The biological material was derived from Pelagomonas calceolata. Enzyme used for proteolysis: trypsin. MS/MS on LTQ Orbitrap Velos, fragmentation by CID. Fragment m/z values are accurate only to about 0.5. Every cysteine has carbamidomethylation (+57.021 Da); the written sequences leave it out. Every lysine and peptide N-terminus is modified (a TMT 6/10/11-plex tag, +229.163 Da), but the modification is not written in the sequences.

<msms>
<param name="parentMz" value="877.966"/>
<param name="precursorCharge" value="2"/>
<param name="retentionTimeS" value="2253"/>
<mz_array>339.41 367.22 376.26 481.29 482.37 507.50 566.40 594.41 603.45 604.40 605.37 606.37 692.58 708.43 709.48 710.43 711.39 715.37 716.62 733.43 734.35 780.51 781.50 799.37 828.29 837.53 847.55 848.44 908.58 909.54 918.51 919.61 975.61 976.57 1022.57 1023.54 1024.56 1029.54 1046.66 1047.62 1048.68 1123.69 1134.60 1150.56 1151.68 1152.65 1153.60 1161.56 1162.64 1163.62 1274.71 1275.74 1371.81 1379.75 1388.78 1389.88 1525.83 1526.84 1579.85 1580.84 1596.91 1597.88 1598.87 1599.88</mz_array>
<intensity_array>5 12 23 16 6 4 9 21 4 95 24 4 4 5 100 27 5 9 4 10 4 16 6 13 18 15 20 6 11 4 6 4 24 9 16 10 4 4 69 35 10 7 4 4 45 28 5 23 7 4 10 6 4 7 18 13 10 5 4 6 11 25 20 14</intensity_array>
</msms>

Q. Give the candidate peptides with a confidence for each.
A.
* HNLDAGANEPMK, secure, 99%

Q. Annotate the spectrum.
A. 339.41 is a1, 367.22 is b1, 376.26 is y1, 481.29 is b2, 482.37 is b2 isotope, 507.50 is y2, 566.40 is a3, 594.41 is b3, 604.40 is y3, 605.37 is y3 isotope, 709.48 is b4, 710.43 is b4 isotope, 733.43 is y4, 734.35 is y4 isotope, 780.51 is b5, 781.50 is b5 isotope, 837.53 is b6, 847.55 is y5, 848.44 is y5 isotope, 908.58 is b7, 909.54 is b7 isotope, 918.51 is y6, 919.61 is y6 isotope, 975.61 is y7, 976.57 is y7 isotope, 1022.57 is b8, 1023.54 is b8 isotope, 1029.54 is y8-NH3, 1046.66 is y8, 1047.62 is y8 isotope, 1123.69 is a9, 1134.60 is b9-NH3, 1151.68 is b9, 1152.65 is b9 isotope, 1161.56 is y9, 1162.64 is y9 isotope, 1274.71 is y10, 1275.74 is y10 isotope, 1371.81 is y11-NH3, 1379.75 is b11, 1388.78 is y11, 1389.88 is y11 isotope